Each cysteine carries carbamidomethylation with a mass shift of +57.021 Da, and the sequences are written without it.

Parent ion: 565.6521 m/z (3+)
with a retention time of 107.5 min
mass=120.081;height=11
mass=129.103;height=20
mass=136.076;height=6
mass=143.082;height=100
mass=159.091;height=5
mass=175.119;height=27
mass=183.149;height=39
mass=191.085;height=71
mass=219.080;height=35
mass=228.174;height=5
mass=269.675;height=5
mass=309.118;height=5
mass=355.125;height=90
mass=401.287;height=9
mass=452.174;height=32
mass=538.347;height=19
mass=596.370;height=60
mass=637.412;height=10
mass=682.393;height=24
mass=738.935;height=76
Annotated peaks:
y1	175.12
a2	191.09
b2	219.08
y4(2+)	269.68
y3	401.29
y4	538.35
y10(2+)	596.37
y5	637.41
y12(2+)	682.39
y13(2+)	738.94
What it could be:
  SMLGDVRDALVHLLR (confidence 99%)
Theoretical neutral mass: 1693.9298 Da; Precursor error: +2.8 ppm; Explained intensity: 52%; Bond coverage: 7 of 14; Residues the ladder does not order: S1-M2, G4-D5, V6-L10

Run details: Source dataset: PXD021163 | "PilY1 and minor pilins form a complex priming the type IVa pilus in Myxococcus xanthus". Biological source: Myxococcus xanthus DK 1622. Proteins were cut into peptides with trypsin. Acquired on Q Exactive.